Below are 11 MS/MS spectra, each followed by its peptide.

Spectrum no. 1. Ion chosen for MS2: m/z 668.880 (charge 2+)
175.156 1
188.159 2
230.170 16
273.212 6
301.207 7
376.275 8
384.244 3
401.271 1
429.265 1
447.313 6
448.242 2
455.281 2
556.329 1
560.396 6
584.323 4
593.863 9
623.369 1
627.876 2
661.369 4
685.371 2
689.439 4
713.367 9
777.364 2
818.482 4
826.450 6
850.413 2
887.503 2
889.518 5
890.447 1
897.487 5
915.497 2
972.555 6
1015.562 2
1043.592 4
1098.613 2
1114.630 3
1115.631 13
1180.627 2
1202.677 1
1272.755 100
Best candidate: (+229.16)-AM(+15.99)AEELAK(+229.16)
Estimated confidence: confident, 99%
Monoisotopic mass: 1335.7474 Da | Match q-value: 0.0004 | From protein: FAST kinase domain-containing protein 4 (Tbrg4, Q91YM4) | Residues: 623-630 | Protein's organism: Mus musculus | Precursor neutral mass: 1335.745 Da
Labelled peaks: tag ion (230.17), a1 (273.21), b1 (301.21), y1 (376.28), b2-CH4SO (384.24), y2 (447.31), b2 (448.24), b3-CH4SO (455.28), y3 (560.40), b4-CH4SO (584.32), y4 (689.44), b5-CH4SO (713.37), b5 (777.36), y5 (818.48), b6-CH4SO (826.45), y6 (889.52), b6 (890.45), b7-CH4SO (897.49), y7-CH4SO (972.56)

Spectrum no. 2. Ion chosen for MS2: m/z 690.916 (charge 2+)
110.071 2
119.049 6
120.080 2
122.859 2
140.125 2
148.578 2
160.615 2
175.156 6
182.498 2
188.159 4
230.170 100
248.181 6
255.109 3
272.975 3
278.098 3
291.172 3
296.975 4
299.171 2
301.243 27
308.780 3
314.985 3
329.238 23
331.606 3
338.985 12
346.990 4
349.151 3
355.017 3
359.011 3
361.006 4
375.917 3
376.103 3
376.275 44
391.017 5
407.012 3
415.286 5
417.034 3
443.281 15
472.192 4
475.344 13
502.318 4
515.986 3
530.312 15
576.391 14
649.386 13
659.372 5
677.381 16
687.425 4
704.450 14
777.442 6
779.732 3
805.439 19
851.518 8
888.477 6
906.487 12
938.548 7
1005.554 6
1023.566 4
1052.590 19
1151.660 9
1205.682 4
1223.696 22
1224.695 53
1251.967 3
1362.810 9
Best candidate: (+229.16)-VNSFQTVK(+229.16)
Estimated confidence: confident, 99%
Monoisotopic mass: 1379.8178 Da | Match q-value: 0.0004 | From protein: YLP motif-containing protein 1 (Ylpm1, Q9R0I7) | Residues: 464-471 | Protein's organism: Mus musculus | Precursor neutral mass: 1379.817 Da
Labelled peaks: imm(F) (120.08), tag ion (230.17), a1 (301.24), b1 (329.24), NSF internal (349.15), y1 (376.28), a2 (415.29), b2 (443.28), y2 (475.34), a3 (502.32), b3 (530.31), y3 (576.39), a4 (649.39), b4-H2O (659.37), b4 (677.38), y4-NH3 (687.43), y4 (704.45), a5 (777.44), b5 (805.44), y5 (851.52), b6-H2O (888.48), b6 (906.49), y6 (938.55), b7 (1005.55), y7 (1052.59)

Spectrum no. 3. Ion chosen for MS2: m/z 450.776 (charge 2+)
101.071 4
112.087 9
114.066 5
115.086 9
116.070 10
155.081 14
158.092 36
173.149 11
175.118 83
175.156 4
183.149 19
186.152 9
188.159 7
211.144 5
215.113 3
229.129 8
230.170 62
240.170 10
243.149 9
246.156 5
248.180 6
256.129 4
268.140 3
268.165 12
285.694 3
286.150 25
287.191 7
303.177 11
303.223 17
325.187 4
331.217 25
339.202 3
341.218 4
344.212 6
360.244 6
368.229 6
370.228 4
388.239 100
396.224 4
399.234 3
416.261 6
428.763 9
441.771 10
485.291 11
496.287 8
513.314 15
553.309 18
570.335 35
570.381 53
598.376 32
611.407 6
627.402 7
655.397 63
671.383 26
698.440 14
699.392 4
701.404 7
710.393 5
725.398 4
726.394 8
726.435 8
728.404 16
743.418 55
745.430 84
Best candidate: (+229.16)-TGPIGAR
Estimated confidence: confident, 99%
Monoisotopic mass: 899.5392 Da | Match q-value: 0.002 | From protein: Collagen type V alpha 3 chain (Col5a3, Q9JLI2) | Residues: 1341-1347 | Protein's organism: Mus musculus | Precursor neutral mass: 899.537 Da
Labelled peaks: imm(R-NH3) (112.09), GP internal (155.08), y1-NH3 (158.09), y1 (175.12), PI-CO internal (183.15), PI internal (211.14), y2-NH3 (229.13), tag ion (230.17), y2 (246.16), GPI internal (268.17), y3-NH3 (286.15), y3 (303.18), a1 (303.22), GPIG internal (325.19), b1 (331.22), PIGA internal (339.20), a2 (360.24), b2-H2O (370.23), b2 (388.24), y4-NH3 (399.23), y4 (416.26), precursor-H2O 2+ (441.77), b3 (485.29), y5-NH3 (496.29), y5 (513.31), y6-NH3 (553.31), y6 (570.34), a4 (570.38), b4 (598.38), a5 (627.40), b5 (655.40), a6 (698.44), b6 (726.44)

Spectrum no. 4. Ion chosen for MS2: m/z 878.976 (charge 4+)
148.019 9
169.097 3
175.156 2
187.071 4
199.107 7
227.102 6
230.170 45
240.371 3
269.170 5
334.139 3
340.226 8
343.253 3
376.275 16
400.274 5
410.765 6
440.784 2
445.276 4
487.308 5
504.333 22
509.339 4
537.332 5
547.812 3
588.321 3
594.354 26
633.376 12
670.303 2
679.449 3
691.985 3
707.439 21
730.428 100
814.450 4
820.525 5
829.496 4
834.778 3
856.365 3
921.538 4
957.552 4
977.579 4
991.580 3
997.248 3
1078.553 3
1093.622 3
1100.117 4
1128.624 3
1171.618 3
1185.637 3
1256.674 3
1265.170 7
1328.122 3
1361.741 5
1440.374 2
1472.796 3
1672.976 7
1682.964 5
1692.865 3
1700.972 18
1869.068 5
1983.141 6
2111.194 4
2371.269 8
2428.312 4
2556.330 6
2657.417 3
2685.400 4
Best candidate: (+229.16)-LGHGLLSGEYSK(+229.16)PALESGDGEQVPEQK(+229.16)
Estimated confidence: confident, 99%
Monoisotopic mass: 3511.8767 Da | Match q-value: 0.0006 | From protein: Ubiquitin carboxyl-terminal hydrolase 5 (Usp5, P56399) | Residues: 380-406 | Protein's organism: Mus musculus | Precursor neutral mass: 3511.875 Da
Labelled peaks: PA internal (169.10), GE internal (187.07), PE-CO internal (199.11), PE internal (227.10), tag ion (230.17), b3 2+ (269.17), b1 (343.25), y1 (376.28), b2 (400.27), b6 2+ (410.77), b7-H2O 2+ (445.28), y2-NH3 (487.31), y2 (504.33), a3 (509.34), b3 (537.33), b4 (594.35), y3 (633.38), a5 (679.45), b5 (707.44), y4 (730.43), b6 (820.53), y5 (829.50), y6 (957.55), b15 2+ (991.58), b9 (1093.62), b19 2+ (1185.64), b10 (1256.67), a12 (1672.98), b12-H2O (1682.96), b12 (1700.97), b14 (1869.07), b16 (2111.19), b21 (2556.33)

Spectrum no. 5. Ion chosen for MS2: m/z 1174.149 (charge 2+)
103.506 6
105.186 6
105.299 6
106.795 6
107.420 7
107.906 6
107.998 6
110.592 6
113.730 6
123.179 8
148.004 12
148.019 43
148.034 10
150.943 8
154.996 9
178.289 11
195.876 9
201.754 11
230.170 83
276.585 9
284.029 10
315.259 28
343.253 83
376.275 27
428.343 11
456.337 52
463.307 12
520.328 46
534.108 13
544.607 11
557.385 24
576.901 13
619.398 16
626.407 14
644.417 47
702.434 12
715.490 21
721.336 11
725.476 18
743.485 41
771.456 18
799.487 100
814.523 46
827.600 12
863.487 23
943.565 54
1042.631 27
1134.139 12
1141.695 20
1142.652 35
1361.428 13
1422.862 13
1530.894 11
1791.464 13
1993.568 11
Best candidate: (+229.16)-LITSVAEVVNNDPM(+15.99)VGSK(+229.16)
Estimated confidence: confident, 99%
Monoisotopic mass: 2346.2870 Da | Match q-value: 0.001 | From protein: Glycogen phosphorylase, liver form (Pygl, Q9ET01) | Residues: 623-640 | Protein's organism: Mus musculus | Precursor neutral mass: 2346.283 Da
Labelled peaks: tag ion (230.17), a1 (315.26), b1 (343.25), y1 (376.28), a2 (428.34), b2 (456.34), y2 (463.31), y3 (520.33), b3 (557.39), y4 (619.40), b4-H2O (626.41), b4 (644.42), y5-CH4SO (702.43), a5 (715.49), b5-H2O (725.48), b5 (743.49), y6-CH4SO (799.49), b6 (814.52), y6 (863.49), b7 (943.57), b8 (1042.63), b9 (1141.70)

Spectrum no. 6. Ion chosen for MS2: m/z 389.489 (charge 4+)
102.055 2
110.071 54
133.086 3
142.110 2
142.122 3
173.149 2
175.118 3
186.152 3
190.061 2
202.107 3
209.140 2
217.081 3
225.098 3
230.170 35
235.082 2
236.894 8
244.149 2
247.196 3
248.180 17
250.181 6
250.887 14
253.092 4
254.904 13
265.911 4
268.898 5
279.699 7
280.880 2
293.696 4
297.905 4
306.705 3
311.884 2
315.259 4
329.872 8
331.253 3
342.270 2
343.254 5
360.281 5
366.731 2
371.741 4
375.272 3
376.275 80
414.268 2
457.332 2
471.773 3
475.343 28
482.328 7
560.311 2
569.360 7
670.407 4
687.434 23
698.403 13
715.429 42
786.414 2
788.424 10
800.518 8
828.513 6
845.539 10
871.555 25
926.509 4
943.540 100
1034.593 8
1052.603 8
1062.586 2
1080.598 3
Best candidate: (+229.16)-LRSEIDHVK(+229.16)
Estimated confidence: confident, 99%
Monoisotopic mass: 1553.9295 Da | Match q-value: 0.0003 | Precursor neutral mass: 1553.927 Da
Labelled peaks: imm(E) (102.06), imm(H) (110.07), SE internal (217.08), DH-CO internal (225.10), tag ion (230.17), b2 2+ (250.18), DH internal (253.09), b3 2+ (293.70), y3 2+ (306.71), a1 (315.26), b1 (343.25), y1 (376.28), y2-H2O (457.33), y2 (475.34), b2-NH3 (482.33), b3-NH3 (569.36), a4 (687.43), b4-NH3 (698.40), b4 (715.43), a5 (800.52), b5 (828.51), b6-NH3 (926.51), b6 (943.54), a7 (1052.60), b7-H2O (1062.59), b7 (1080.60)

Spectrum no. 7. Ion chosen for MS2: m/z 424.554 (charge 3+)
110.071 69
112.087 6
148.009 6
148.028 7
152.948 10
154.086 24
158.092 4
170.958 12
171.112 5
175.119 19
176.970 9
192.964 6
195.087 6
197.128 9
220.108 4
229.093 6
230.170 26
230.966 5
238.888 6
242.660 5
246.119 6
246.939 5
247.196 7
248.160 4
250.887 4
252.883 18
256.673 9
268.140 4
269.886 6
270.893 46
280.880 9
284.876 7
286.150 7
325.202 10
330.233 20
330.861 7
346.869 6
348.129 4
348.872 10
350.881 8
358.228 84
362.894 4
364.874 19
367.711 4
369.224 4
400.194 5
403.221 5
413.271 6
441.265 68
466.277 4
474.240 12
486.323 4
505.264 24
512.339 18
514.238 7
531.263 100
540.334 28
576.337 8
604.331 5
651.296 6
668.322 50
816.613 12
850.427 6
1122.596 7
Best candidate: (+229.16)-QM(+15.99)VHGGNQR
Estimated confidence: confident, 99%
Monoisotopic mass: 1270.6403 Da | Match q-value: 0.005 | From protein: Nesprin-1 (Syne1, Q6ZWR6) | Residues: 8083-8091 | Protein's organism: Mus musculus | Precursor neutral mass: 1270.640 Da
Labelled peaks: imm(H) (110.07), imm(R-NH3) (112.09), y1-NH3 (158.09), y1 (175.12), HG internal (195.09), GGN internal (229.09), tag ion (230.17), y2-NH3 (286.15), a1 (330.23), b1 (358.23), y3-NH3 (400.19), precursor-CH4SO 3+ (403.22), b2-CH4SO (441.27), y4 (474.24), b2 (505.26), y5-NH3 (514.24), y5 (531.26), b3-CH4SO (540.33), a3 (576.34), b3 (604.33), y6-NH3 (651.30), y6 (668.32), y8-CH4SO (850.43)

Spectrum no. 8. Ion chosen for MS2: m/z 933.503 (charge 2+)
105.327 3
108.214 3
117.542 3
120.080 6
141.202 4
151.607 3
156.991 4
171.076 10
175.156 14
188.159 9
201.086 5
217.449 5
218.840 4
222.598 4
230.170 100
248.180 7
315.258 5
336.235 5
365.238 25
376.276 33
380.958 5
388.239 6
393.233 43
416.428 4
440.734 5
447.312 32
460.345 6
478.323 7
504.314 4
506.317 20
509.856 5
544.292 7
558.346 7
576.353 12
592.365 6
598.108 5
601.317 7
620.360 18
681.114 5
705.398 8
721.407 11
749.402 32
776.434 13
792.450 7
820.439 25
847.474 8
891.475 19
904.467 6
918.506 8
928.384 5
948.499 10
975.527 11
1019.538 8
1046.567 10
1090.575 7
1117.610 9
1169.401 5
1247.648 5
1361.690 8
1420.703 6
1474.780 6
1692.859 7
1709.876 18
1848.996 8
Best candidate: (+229.16)-YLNEAAGAAAEEAK(+229.16)
Estimated confidence: confident, 99%
Monoisotopic mass: 1864.9936 Da | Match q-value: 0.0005 | From protein: 5'-3' exoribonuclease 1 (Xrn1, P97789) | Residues: 369-382 | Protein's organism: Mus musculus | Precursor neutral mass: 1864.991 Da
Labelled peaks: EA internal (201.09), tag ion (230.17), a1 (365.24), y1 (376.28), b1 (393.23), y2 (447.31), a2 (478.32), b2 (506.32), y3-H2O (558.35), y3 (576.35), a3 (592.37), b3 (620.36), y4 (705.40), a4 (721.41), b4 (749.40), y5 (776.43), a5 (792.45), b5 (820.44), y6 (847.47), b6 (891.48), y7 (918.51), b7 (948.50), y8 (975.53), b8 (1019.54), y9 (1046.57), b9 (1090.58), y10 (1117.61)

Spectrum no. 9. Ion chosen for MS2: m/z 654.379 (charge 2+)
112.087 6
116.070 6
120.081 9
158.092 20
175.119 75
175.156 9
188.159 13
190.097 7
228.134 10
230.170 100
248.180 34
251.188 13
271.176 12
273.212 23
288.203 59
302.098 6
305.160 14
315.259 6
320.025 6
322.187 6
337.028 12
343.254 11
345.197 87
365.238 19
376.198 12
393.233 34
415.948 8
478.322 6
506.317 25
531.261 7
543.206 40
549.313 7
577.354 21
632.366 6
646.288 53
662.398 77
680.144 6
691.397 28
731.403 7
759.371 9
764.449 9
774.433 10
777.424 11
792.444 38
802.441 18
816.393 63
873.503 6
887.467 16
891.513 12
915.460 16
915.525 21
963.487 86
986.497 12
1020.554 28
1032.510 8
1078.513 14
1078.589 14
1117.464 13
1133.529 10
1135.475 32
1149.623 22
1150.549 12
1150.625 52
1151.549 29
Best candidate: (+229.16)-YIANTVELR
Estimated confidence: confident, 99%
Monoisotopic mass: 1306.7448 Da | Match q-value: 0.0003 | From protein: Dolichyl-diphosphooligosaccharide--protein glycosyltransferase subunit 2 (Rpn2, Q9DBG6) | Residues: 358-366 | Protein's organism: Mus musculus | Precursor neutral mass: 1306.743 Da
Labelled peaks: imm(R-NH3) (112.09), y1-NH3 (158.09), y1 (175.12), tag ion (230.17), y2-NH3 (271.18), y2 (288.20), a1 (365.24), b1 (393.23), a2 (478.32), b2 (506.32), b3 (577.35), b4 (691.40), y6 (731.40), a5 (764.45), b5-H2O (774.43), b5 (792.44), y7 (802.44), b6-H2O (873.50), b6 (891.51), y8 (915.53), b7 (1020.55)

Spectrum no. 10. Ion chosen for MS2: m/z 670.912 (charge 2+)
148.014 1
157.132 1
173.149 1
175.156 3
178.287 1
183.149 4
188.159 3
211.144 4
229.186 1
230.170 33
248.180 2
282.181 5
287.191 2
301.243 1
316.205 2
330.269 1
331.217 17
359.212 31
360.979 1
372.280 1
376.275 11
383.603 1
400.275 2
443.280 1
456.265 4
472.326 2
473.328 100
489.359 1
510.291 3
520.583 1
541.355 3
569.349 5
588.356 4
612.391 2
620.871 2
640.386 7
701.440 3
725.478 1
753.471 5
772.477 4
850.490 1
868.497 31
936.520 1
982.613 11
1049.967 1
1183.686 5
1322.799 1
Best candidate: (+229.16)-EPIALDPK(+229.16)
Estimated confidence: confident, 99%
Monoisotopic mass: 1339.8117 Da | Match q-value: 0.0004 | From protein: Dystonin (Dst, Q91ZU6) | Residues: 4004-4011 | Protein's organism: Mus musculus | Precursor neutral mass: 1339.809 Da
Labelled peaks: PI-CO internal (183.15), PI internal (211.14), tag ion (230.17), PIA internal (282.18), a1 (331.22), b1 (359.21), y1 (376.28), y6 2+ (443.28), b2 (456.27), y2 (473.33), PIALD internal (510.29), a3 (541.36), b3 (569.35), y3 (588.36), a4 (612.39), b4 (640.39), y4 (701.44), a5 (725.48), b5 (753.47), y5 (772.48), b6-H2O (850.49), b6 (868.50), y7 (982.61)

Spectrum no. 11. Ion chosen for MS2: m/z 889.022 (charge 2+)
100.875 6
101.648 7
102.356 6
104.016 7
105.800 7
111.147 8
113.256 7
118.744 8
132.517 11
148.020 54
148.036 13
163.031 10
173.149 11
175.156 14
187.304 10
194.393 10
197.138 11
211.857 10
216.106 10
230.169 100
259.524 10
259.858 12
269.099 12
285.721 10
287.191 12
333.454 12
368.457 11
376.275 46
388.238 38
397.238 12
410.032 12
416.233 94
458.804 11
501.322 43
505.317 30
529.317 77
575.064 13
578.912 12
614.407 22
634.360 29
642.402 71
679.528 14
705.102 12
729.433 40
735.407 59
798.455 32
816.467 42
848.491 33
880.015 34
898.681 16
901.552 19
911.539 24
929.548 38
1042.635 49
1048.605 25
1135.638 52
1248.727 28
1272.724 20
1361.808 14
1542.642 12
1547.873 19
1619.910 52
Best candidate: (+229.16)-GELLSSLLTEEK(+229.16)
Estimated confidence: confident, 99%
Monoisotopic mass: 1776.0286 Da | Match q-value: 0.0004 | From protein: Nesprin-1 (Syne1, Q6ZWR6) | Residues: 3126-3137 | Protein's organism: Mus musculus | Precursor neutral mass: 1776.029 Da
Labelled peaks: tag ion (230.17), b1 (287.19), y1 (376.28), a2 (388.24), b2 (416.23), a3 (501.32), y2 (505.32), b3 (529.32), a4 (614.41), y3 (634.36), b4 (642.40), b5 (729.43), y4 (735.41), b6-H2O (798.46), b6 (816.47), y5 (848.49), precursor-H2O 2+ (880.02), a7 (901.55), b7-H2O (911.54), b7 (929.55), b8 (1042.64), y7 (1048.61), y8 (1135.64), y9 (1248.73), b10 (1272.72), y10 (1361.81)

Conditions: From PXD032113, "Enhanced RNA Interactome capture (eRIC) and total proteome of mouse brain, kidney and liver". The biological material was derived from Mus musculus. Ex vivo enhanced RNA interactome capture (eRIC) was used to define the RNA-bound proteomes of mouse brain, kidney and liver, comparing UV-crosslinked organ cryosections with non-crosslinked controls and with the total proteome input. Organ cryosections UV-crosslinked (254 nm) or not, lysed, poly(A) RNPs captured on LNA2.T beads and RNase-eluted; SP3 digestion, TMT10plex labelling, high-pH fractionation; nano-LC C18 on Orbitrap Fusion Lumos, positive DDA. The proteins had been digested by trypsin. The mass spectrometer used for acquisition was Orbitrap Fusion Lumos.